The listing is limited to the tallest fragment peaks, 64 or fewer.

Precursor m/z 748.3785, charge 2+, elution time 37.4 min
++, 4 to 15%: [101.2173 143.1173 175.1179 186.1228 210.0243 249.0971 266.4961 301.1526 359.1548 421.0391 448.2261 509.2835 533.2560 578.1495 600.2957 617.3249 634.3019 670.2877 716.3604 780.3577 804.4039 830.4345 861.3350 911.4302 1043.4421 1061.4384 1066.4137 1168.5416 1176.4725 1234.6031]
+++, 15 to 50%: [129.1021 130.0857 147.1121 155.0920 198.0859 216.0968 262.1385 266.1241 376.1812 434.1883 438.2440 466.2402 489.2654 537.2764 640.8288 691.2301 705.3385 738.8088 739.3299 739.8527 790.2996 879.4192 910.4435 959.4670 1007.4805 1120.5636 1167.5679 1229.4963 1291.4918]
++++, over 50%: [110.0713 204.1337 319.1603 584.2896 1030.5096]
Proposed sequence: GSALHAENVQLNDK - near certain, 99%
Molecular formula: C62H102N20O23
Precursor error: -0.1 ppm
Share of listed intensity explained: 53%
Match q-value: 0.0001
Measured neutral mass: 1494.742 Da
Order taken from the database: G1-A3
Assignments: {"H immonium": 110.0713, "y10++": 584.2896, "y9+": 1030.5096, "y1-H2O+": 129.1021, "y1+": 147.1121, "b5+": 466.2402, "y10+": 1167.5679, "b3-H2O+": 198.0859, "a5+": 438.2440, "y3+": 376.1812, "b6+": 537.2764, "y11++": 640.8288, "y1-NH3+": 130.0857, "y8+": 959.4670, "b10+": 1007.4805, "y2+": 262.1385, "y4+": 489.2654, "b3+": 216.0968, "b11+": 1120.5636, "b9+": 879.4192, "parent-NH3++": 739.8527, "b8+": 780.3577, "a6+": 509.2835, "y3-NH3+": 359.1548, "y7+": 830.4345, "b5-H2O+": 448.2261, "y5-NH3+": 600.2957, "y5+": 617.3249, "b12+": 1234.6031}

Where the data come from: The sample originates from Marchantia polymorpha. Proteins were cut into peptides with trypsin. Acquisition: HCD on Q Exactive Plus.